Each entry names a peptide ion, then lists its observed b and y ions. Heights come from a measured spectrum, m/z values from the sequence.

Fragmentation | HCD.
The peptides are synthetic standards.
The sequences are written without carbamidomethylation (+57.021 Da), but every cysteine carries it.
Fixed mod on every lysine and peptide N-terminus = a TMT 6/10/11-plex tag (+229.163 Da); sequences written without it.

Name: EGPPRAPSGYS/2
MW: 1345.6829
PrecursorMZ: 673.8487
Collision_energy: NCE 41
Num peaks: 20
106.050 20 y1
269.113 90 y2
326.135 20 y3
359.213 609 b1
383.724 430 b5++
413.167 30 y4
416.234 749 b2
419.243 60 b6++
510.219 290 y5
513.287 300 b3
539.796 140 b9++
581.257 110 y6
610.340 70 b4
621.327 150 b10++
737.358 60 y7
766.441 40 b5
834.410 100 y8
931.463 320 y9
988.485 999 y10
1078.584 40 b9

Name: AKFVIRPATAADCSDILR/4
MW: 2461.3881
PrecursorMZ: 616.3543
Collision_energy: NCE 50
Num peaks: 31
175.119 999 y1
288.203 130 y2
301.207 150 b1
329.736 140 b2++
401.287 529 y3
403.270 390 b3++
424.285 10 b7+++
452.805 539 b4++
481.646 20 b9+++
505.325 60 b10+++
509.347 180 b5++
516.314 90 y4
529.005 30 b11+++
567.347 180 b12+++
587.397 20 b6++
603.346 110 y5
658.465 60 b2
671.442 20 b8++
721.966 20 b9++
757.485 60 b10++
763.377 280 y6
805.534 60 b3
850.517 90 b12++
878.404 50 y7
904.602 50 b4
949.441 60 y8
1017.686 30 b5
1020.478 60 y9
1121.526 40 y10
1192.563 30 y11
1289.615 70 y12

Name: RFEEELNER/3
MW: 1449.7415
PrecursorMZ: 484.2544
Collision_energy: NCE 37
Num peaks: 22
175.119 969 y1
193.639 210 b1++
266.148 30 y4++
267.173 40 b2++
304.162 150 y2
331.695 310 b3++
386.271 40 b1
396.216 300 b4++
418.204 599 y3
460.737 999 b5++
517.279 350 b6++
531.289 689 y4
574.301 659 b7++
638.822 370 b8++
660.331 450 y5
789.374 330 y6
791.425 50 b4
918.416 110 y7
920.468 210 b5
1033.552 60 b6
1065.485 150 y8
1147.594 50 b7

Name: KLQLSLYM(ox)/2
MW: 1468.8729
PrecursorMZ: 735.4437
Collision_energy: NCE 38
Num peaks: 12
166.053 230 y1
329.117 200 y2
471.331 360 b4++
514.847 999 b5++
571.389 280 b6++
587.428 70 b1
652.921 60 b7++
700.512 30 b2
828.571 60 b3
941.655 40 b4
1028.687 60 b5
1141.771 20 b6

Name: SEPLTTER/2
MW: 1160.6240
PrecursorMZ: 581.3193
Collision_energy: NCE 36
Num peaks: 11
175.119 999 y1
304.162 80 y2
317.202 80 b1
446.245 579 b2
543.298 90 b3
656.382 310 b4
716.394 659 y6
757.429 110 b5
845.436 220 y7
858.477 100 b6
987.520 270 b7